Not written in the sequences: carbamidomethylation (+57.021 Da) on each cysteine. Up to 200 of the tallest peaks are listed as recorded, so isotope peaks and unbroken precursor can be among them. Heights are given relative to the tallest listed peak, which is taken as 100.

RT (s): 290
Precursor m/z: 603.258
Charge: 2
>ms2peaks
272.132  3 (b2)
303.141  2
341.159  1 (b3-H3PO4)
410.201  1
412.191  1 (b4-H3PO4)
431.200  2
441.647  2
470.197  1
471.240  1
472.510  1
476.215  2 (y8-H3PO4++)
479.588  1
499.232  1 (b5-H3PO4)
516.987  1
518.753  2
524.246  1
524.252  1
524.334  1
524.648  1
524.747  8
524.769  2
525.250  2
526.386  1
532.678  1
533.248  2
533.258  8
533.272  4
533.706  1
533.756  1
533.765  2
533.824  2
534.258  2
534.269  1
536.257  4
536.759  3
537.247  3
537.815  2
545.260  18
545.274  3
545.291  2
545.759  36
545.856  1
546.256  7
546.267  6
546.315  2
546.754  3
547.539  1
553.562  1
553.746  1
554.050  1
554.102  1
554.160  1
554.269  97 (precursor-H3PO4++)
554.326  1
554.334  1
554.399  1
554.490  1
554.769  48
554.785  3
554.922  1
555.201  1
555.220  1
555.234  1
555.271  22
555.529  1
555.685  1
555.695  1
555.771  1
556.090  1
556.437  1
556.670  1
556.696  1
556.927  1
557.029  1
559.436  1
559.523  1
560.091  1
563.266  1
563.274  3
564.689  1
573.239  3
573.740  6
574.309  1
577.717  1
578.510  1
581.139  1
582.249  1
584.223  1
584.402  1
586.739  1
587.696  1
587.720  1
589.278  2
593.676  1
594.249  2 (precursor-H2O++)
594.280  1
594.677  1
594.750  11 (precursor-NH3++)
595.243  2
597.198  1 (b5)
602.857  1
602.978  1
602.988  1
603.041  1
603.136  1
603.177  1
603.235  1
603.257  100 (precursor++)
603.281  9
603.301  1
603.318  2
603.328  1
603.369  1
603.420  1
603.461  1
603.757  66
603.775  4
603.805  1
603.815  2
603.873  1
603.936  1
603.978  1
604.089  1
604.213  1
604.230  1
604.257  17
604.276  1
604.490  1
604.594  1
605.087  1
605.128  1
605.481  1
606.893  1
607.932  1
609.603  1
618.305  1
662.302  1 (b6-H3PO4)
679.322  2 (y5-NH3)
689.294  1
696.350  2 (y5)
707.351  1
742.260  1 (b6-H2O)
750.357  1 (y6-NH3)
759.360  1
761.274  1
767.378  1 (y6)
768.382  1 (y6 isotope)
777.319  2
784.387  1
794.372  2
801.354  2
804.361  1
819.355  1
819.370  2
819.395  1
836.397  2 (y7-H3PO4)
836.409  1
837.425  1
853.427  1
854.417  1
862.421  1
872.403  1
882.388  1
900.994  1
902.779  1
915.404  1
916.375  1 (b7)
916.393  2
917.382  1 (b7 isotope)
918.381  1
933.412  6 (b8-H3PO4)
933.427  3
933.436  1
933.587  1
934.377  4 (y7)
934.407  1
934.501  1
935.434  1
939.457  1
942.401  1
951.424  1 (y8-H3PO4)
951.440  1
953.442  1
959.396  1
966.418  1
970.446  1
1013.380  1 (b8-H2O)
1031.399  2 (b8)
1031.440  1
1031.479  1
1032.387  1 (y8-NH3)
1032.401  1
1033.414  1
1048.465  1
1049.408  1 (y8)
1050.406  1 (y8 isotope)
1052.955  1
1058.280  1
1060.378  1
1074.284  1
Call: RDS(+79.97)ASYRDR - 98%
Calculated monoisotopic mass: 1204.4986 Da
Cleavages seen: 7 of 8
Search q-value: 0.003
Species: Homo sapiens

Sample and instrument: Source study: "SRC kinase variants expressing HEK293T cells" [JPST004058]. The origin of the sample is Homo sapiens. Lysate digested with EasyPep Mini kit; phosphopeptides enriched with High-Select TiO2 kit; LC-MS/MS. Experimental condition: strain: HEK293T; material: cell lysate; extract: TiO2 phosphopeptide enrichment; genotype: GFP only (control). Proteolytic enzyme: trypsin.